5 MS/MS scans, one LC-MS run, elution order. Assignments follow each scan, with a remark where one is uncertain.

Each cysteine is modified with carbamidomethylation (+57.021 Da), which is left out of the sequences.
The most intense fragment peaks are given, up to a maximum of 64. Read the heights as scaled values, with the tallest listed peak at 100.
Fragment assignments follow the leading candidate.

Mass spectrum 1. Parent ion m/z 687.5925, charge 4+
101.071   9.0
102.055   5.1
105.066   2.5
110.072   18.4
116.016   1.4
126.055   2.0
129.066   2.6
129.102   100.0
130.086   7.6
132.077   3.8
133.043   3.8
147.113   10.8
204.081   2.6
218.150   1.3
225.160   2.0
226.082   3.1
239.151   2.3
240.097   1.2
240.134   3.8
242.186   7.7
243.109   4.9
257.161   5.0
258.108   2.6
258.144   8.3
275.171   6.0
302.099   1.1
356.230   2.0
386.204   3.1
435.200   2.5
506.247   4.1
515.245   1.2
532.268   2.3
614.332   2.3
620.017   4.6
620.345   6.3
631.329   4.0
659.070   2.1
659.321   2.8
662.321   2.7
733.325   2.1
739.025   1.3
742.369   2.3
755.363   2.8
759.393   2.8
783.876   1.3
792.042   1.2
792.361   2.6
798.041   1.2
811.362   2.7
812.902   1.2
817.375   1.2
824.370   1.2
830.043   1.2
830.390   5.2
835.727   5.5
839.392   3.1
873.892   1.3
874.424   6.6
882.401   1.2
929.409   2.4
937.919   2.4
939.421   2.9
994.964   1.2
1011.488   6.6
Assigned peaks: 147.113 y1, 275.171 y2, 532.268 y4, 631.329 y5, 759.393 y6, 874.424 y7, 1011.488 y8, 506.247 y8^2, 783.876 y13^2, 835.727 y21^3, 659.070 y22^4, 242.186 b2, 356.230 b3, 739.025 b19^3, 129.102 y1-18, 130.086 y1-17, 257.161 y2-18, 258.144 y2-17, 386.204 y3-18, 515.245 y4-17, 742.369 y6-17, 839.392 y14-17^2, 225.160 b2-17, 101.071 imm Q, 102.055 imm E, 110.072 imm H, 659.321 y22^4+i
Plausible peptides:
1. LKNQSESHKQAQENLHDQVQEQK with an M+1 precursor - 75%
2. LKNQSESHKQ(deam)AQENLHDQVQEQK - 5%
3. another sequence or form - 20%
Source protein: Early endosome antigen 1 (EEA1, Q15075)

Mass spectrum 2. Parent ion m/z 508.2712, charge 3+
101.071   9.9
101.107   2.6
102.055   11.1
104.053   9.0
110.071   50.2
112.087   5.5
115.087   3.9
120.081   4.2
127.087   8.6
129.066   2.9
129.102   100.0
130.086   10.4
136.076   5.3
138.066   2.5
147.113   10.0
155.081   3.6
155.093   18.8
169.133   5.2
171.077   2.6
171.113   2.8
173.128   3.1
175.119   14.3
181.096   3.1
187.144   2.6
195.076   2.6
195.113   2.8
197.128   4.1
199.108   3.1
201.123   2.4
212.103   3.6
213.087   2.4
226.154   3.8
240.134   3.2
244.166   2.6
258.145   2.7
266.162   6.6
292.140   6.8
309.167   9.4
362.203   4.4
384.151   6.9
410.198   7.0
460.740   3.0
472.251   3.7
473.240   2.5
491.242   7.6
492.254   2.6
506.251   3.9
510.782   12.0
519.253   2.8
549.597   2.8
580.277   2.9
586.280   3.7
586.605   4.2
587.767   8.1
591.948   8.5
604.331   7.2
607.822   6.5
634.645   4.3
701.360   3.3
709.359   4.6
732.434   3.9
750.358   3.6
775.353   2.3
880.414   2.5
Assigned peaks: 147.113 y1, 362.203 y3, 491.242 y4, 604.331 y5, 607.822 y12^2, 309.167 b2, 129.102 y1-18, 130.086 y1-17, 258.145 y2-17, 473.240 y4-18, 292.140 b2-17, 212.103 internal PGG, 384.151 internal PGGGD, 101.071 imm Q, 101.107 imm K, 102.055 imm E, 110.071 imm H
Plausible peptides:
1. (carb)-HKPGGGDVKIESQK - 90%
Formula: C64H107N21O22
Precursor mass error: +1.2 ppm
Share of listed intensity explained: 53%
Source protein: Microtubule-associated protein 4 (MAP4, P27816)

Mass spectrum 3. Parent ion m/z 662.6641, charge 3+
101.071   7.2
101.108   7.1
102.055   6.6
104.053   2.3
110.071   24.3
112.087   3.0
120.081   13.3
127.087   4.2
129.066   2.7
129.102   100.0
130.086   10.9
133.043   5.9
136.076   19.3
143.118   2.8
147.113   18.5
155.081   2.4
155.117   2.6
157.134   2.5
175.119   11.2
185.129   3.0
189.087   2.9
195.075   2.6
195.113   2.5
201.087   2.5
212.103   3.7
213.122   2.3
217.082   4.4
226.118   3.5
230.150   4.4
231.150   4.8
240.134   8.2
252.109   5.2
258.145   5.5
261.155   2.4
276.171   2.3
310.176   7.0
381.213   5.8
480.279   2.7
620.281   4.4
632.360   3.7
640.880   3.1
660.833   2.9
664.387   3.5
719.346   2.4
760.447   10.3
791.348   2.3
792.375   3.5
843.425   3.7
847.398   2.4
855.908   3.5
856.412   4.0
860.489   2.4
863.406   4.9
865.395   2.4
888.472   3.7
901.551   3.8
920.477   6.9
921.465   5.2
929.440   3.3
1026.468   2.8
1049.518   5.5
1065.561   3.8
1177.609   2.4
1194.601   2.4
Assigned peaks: 147.113 y1, 261.155 y2, 760.447 y6, 920.477 y7, 1049.518 y8, 1177.609 y9, 855.908 y14^2, 929.440 y15^2, 276.171 b2, 129.102 y1-18, 130.086 y1-17, 847.398 y14-17^2, 101.108 a1, 102.055 imm E, 112.087 imm R-17, 120.081 imm F, 133.043 imm C(cam), 856.412 y14^2+i
Plausible peptides:
1. KFSESETKECPFRVNK - 99%
Formula: C86H136N24O28S
Precursor mass error: +1.4 ppm
Share of listed intensity explained: 49%
Source protein: Serpin B5 (SERPINB5, P36952)

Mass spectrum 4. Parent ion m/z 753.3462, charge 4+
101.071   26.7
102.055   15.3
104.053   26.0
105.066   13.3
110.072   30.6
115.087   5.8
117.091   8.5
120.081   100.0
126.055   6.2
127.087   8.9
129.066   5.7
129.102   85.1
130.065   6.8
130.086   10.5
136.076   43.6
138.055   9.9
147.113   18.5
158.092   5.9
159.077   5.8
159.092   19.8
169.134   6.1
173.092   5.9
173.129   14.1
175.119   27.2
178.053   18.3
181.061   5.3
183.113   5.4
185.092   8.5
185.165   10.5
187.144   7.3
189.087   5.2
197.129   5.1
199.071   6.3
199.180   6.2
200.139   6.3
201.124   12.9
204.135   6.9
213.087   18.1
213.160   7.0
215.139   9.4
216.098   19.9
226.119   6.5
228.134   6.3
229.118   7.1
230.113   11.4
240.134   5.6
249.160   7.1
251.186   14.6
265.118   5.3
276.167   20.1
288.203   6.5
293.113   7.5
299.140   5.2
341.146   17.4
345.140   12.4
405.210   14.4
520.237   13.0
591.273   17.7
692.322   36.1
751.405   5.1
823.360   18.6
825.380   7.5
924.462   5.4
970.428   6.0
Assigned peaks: 175.119 y1, 276.167 y2, 405.210 y3, 520.237 y4, 591.273 y5, 692.322 y6, 823.360 y7, 970.428 y8, 216.098 b2, 345.140 b3, 924.462 b8, 158.092 y1-17, 199.071 b2-17, 341.146 internal PDQ, 101.071 imm Q, 102.055 imm E, 104.053 imm M, 110.072 imm H, 120.081 imm F
Plausible peptides:
1. SQEMVHLVNKESSETPDQFMTADETR with an M+1 precursor - 90%
Formula: C124H197N35O48S2
Share of listed intensity explained: 45%
Source protein: CD44 antigen (CD44, P16070)

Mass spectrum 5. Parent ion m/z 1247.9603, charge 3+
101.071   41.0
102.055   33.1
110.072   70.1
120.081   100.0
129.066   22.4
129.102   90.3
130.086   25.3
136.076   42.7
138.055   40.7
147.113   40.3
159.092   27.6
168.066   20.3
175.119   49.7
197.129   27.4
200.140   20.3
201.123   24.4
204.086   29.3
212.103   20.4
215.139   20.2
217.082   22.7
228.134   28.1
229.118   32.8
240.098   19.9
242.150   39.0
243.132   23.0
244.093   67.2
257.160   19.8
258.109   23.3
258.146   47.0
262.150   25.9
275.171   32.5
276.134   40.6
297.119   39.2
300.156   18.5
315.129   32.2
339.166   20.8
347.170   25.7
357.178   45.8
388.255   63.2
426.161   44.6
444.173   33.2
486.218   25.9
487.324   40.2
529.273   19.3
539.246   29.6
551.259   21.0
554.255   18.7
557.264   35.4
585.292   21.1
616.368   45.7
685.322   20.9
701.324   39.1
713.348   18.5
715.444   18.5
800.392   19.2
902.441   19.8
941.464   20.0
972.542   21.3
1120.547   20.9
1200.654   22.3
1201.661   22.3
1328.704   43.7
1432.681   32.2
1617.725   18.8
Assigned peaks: 147.113 y1, 275.171 y2, 388.255 y3, 487.324 y4, 616.368 y5, 715.444 y6, 972.542 y8, 1200.654 y10, 1328.704 y12, 315.129 b3, 444.173 b4, 557.264 b5, 685.322 b6, 129.102 y1-18, 130.086 y1-17, 257.160 y2-18, 258.146 y2-17, 297.119 b3-18, 426.161 b4-18, 539.246 b5-18, 102.055 a1, 228.134 internal VGA, 244.093 internal GAD, 300.156 internal ADL, 339.166 internal NEL-18, 357.178 internal NEL, 486.218 internal DLEQ, 101.071 imm Q, 159.092 imm W, 1201.661 y10+i
Plausible peptides:
1. EANELQQWINEKEAALTSEEVGADLEQVEVLQK with an M+1 precursor - 85%
2. another sequence or form - 15%
Formula: C161H258N42O60
Share of listed intensity explained: 52%
Source protein: Spectrin alpha chain, non-erythrocytic 1 (SPTAN1, Q13813)

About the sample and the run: Sample organism: Homo sapiens. Peptides were generated by digestion with trypsin. Fragmentation | HCD.